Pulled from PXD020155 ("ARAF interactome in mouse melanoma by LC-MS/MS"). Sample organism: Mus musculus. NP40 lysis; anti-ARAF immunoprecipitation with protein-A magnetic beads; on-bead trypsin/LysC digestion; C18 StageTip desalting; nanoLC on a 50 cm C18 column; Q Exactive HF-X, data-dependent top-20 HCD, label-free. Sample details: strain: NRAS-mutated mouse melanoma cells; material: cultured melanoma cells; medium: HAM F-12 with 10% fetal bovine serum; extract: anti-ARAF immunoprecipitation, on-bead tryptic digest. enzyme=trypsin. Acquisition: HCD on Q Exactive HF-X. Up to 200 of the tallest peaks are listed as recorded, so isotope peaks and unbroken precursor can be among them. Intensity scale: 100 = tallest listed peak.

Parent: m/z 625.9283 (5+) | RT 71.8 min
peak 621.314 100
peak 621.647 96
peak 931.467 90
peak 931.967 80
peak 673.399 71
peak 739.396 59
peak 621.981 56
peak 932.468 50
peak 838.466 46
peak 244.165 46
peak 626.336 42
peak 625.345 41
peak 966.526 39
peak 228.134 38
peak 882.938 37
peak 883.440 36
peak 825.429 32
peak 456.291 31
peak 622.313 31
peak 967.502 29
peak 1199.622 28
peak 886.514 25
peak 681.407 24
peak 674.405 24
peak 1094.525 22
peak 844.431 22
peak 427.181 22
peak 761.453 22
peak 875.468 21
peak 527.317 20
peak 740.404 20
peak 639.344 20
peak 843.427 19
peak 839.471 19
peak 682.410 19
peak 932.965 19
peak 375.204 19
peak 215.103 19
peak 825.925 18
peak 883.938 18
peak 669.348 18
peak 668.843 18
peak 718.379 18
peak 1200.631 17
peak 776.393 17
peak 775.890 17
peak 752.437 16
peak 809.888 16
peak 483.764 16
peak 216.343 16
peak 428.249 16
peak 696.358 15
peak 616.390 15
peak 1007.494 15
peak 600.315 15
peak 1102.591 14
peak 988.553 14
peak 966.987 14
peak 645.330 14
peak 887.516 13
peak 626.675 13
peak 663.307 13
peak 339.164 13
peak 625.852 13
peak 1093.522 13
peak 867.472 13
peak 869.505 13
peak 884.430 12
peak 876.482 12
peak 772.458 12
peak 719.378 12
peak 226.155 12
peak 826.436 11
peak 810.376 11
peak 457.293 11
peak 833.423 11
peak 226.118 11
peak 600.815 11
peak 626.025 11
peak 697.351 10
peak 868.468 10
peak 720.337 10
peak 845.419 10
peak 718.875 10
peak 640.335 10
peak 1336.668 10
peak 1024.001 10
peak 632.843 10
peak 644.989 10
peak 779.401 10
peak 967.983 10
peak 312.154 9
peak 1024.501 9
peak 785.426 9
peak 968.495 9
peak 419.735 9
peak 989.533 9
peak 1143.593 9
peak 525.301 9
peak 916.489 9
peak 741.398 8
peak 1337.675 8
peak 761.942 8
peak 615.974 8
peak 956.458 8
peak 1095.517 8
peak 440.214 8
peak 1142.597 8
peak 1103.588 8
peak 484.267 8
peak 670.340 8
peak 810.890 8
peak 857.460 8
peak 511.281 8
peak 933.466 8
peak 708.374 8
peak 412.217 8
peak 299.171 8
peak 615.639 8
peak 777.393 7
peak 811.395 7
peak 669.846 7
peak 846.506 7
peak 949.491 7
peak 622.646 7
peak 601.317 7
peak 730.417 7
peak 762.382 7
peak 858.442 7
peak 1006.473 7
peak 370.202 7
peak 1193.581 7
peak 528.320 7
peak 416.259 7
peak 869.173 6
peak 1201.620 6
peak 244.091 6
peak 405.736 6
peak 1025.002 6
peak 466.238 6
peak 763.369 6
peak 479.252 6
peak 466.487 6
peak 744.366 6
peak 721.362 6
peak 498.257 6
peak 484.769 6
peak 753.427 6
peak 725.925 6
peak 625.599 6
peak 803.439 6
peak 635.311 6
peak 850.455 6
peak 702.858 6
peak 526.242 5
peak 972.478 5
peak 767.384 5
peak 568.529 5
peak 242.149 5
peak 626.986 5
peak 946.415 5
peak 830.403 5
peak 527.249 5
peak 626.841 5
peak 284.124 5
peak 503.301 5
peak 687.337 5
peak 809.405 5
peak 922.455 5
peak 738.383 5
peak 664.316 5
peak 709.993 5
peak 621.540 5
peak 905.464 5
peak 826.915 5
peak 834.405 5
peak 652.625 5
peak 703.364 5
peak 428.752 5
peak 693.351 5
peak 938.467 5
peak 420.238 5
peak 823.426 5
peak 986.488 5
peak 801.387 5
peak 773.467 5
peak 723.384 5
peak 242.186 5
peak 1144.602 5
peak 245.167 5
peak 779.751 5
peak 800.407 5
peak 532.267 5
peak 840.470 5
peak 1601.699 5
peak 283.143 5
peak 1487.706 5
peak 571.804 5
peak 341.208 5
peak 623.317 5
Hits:
1. VDIKAPDVQLNAPDVDVHGPEWNLKMPK (prob. 99%)
Formula: C140H221N37O42S
Theoretical neutral mass: 3124.6016 Da
Mass error: +1.1 ppm
Bond coverage: 21 of 27
Protein match: AHNAK nucleoprotein (Ahnak, E9Q616)
Location: 3177-3204
Taxon: Mus musculus
Observed mass: 3124.605 Da
Peak annotations: 215.10 b2, 226.16 y2-H2O, 228.13 internal VQ, 242.15 internal QL, 242.19 internal IK, 244.17 y2, 245.17 y2 isotope, 284.12 internal APD, 299.17 internal LNA, 312.15 internal PDV, 370.20 b7^2+, 375.20 y3, 412.22 internal KAPD, 419.74 b8^2+, 420.24 b8^2+ isotope, 427.18 internal PDVD, 428.25 internal DIKA, 440.21 internal PDVQ, 479.25 y12^3+, 483.76 b9^2+, 484.27 b9^2+ isotope, 484.77 b9^2+ 2nd isotope, 503.30 y4, 527.32 b5, 528.32 b5 isotope, 571.80 y9^2+, 600.32 y10^2+, 600.82 y10^2+ isotope, 601.32 y10^2+ 2nd isotope, 616.39 y5, 621.31 y16^3+, 621.65 y16^3+ isotope, 621.98 y16^3+ 2nd isotope, 622.31 y16^3+ 3rd isotope, 632.84 b12^2+, 644.99 y17^3+, 663.31 internal PDVDVH, 664.32 internal PDVDVH isotope, 668.84 y11^2+, 669.35 y11^2+ isotope, 669.85 y11^2+ 2nd isotope, 718.38 y12^2+, 718.88 y12^2+ isotope, 719.38 y12^2+ 2nd isotope, 730.42 y6, 739.40 b7, 740.40 b7 isotope, 767.38 y13-NH3^2+, 775.89 y13^2+, 776.39 y13^2+ isotope, 825.43 y14^2+, 825.93 y14^2+ isotope, 838.47 b8, 839.47 b8 isotope, 840.47 b8 2nd isotope, 882.94 y15^2+, 883.44 y15^2+ isotope, 883.94 y15^2+ 2nd isotope, 916.49 y7, 922.46 y16-H2O^2+, 931.47 y16^2+, 931.97 y16^2+ isotope, 932.47 y16^2+ 2nd isotope, 932.97 y16^2+ 3rd isotope, 949.49 b9-NH3, 966.53 b9, 966.99 y17^2+, 1024.00 y18^2+, 1024.50 y18^2+ isotope, 1025.00 y18^2+ 2nd isotope, 1142.60 y9, 1143.59 y9 isotope, 1144.60 y9 2nd isotope, 1199.62 y10, 1200.63 y10 isotope, 1336.67 y11, 1337.68 y11 isotope
Likely co-fragmented peptide: GLVPHNGSLINVGSLLQR [z=3] - 416.26 y3, 673.40 y6, 762.38 b8, 875.47 b9, 886.51 y8, 988.55 b10, 1102.59 b11